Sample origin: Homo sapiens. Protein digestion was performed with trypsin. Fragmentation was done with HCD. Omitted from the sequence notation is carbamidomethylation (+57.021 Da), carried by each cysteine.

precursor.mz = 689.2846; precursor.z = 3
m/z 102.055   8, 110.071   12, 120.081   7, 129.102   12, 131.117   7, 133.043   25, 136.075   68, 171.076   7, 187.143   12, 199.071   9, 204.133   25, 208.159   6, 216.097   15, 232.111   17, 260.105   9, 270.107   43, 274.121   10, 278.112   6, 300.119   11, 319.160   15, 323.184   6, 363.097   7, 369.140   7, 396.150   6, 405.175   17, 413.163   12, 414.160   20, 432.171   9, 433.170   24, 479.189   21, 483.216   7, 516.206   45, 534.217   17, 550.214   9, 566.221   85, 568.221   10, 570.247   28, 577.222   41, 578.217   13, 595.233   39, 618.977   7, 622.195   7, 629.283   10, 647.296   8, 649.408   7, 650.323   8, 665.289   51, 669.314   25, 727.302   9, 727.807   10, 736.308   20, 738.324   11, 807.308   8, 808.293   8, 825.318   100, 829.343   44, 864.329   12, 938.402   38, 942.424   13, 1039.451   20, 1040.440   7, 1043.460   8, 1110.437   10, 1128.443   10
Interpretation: ESTNYPGDYTLCVSCDGK (prob. 0.99)
Chemical formula: C85H128N22O34S2
Calculated mass: 2064.8405 Da
Mass error: -4.1 ppm
Matched intensity: 71%
From protein: Tyrosine-protein kinase CSK (CSK, P41240)
Species: Homo sapiens
Marked peaks: a1 102.055, y1-18 129.102, imm(C(cam)) 133.043, imm(Y) 136.075, b2-18 199.071, y2 204.133, TN internal 216.097, CV-28 internal 232.111, CV internal 260.105, PGD internal 270.107, LC internal 274.121, NY internal 278.112, b3-18 300.119, y3 319.160, SCD internal 363.097, y7(2+) 413.163, b4-18 414.160, b4 432.171, YPGD internal 433.170, y4 479.189, PGDYT internal 534.217, y5 566.221, b5-18 577.222, b5 595.233, PGDYTL internal 647.296, y6 665.289, y13-18(2+) 727.302, y13-18(2+) iso1 727.807, y13(2+) 736.308, y7-18 807.308, y7-17 808.293, y7 825.318, b8 864.329, y8 938.402, y9 1039.451, b10-18 1110.437, b10 1128.443